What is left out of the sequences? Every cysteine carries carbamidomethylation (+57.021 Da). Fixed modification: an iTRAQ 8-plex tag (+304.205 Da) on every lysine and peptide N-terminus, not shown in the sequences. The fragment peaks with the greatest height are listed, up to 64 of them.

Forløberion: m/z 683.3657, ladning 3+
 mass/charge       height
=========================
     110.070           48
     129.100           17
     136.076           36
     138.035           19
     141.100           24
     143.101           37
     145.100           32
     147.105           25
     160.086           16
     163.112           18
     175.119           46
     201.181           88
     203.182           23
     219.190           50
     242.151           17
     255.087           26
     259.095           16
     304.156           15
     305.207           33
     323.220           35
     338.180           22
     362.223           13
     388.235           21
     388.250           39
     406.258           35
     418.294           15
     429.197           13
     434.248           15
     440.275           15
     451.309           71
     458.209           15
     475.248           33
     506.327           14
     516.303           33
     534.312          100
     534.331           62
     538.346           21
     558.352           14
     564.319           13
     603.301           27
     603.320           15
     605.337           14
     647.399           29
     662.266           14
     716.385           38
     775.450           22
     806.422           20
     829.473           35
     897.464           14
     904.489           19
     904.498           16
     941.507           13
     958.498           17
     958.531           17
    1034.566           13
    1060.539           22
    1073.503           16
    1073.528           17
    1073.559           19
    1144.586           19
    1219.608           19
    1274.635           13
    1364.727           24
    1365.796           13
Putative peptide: TQLQEADELLQHYR
Probability correct: 0.90
Also possible: none found
Modifications: only the fixed ones; Formula: C82[13C]7H142N25[15N]O29; Error: +5.4 ppm; Bond coverage: 13 of 13; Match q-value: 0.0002; Organism: Arachis hypogaea; Precursor neutral mass: 2047.075 Da
Peaks accounted for: 110.070 = imm(H), 136.076 = imm(Y), 175.119 = y1, 338.180 = y2, 406.258 = b1, 429.197 = int ADEL, 458.209 = y3-NH3, 475.248 = y3, 506.327 = a2, 516.303 = b2-H2O, 534.312 = b2, 603.301 = y4, 647.399 = b3, 716.385 = y5, 775.450 = b4, 829.473 = y6, 904.498 = b5, 958.498 = y7, 958.531 = b6-NH3, 1073.528 = y8, 1144.586 = y9, 1219.608 = b8

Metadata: The sample was obtained from Arachis hypogaea. Sample details: run type: fraction series; material: shell; extract: high-pH reversed-phase peptide fraction; itraq channels: mixed treatment conditions. The peptides result from digestion with trypsin. Source instrument: TripleTOF 5600.